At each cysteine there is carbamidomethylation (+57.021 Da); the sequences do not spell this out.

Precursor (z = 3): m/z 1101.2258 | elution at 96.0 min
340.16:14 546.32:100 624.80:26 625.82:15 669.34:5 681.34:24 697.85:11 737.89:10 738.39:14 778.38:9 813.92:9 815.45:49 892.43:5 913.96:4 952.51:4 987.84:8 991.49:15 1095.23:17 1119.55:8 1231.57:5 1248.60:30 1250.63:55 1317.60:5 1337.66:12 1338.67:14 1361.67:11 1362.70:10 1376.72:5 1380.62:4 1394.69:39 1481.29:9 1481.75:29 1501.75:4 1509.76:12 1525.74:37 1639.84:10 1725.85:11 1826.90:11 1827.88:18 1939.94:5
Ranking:
#1 GPQGPGGGGINVQEILTSIMGSPNSHPSEELLK as its M+1 isotope	90%
Formula: C141H230N40O49S
Theoretical neutral mass: 3299.6456 Da
Intensity explained: 55%
Protein match: Serine/threonine-protein phosphatase 1 regulatory subunit 10 (PPP1R10, Q96QC0)
Protein positions: 570-602
Stretches of unproven order: G1-Q3, P5-I10, S18-I19, P23-S25, P27-K33
Interpreted peaks: 340.16 b4, 625.82 y11^2+, 669.34 y12^2+, 697.85 y13^2+, 778.38 b10, 815.45 y7, 892.43 b11, 913.96 y17^2+, 952.51 y8, 991.49 b12, 1119.55 b13, 1231.57 b14-17, 1248.60 b14, 1250.63 y11, 1337.66 y12, 1338.67 y25-17^2+, 1361.67 b15, 1394.69 y13, 1509.76 y30^2+, 1525.74 y14, 1725.85 y16, 1826.90 y17

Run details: The sample is from Homo sapiens. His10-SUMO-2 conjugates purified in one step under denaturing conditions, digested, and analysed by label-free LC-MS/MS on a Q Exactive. Experimental condition: strain: U2OS; treatment: hydroxyurea; time: 24 h; extract: His10-SUMO-2 conjugate purification (denaturing). Digestion was done with trypsin. Acquired with HCD fragmentation.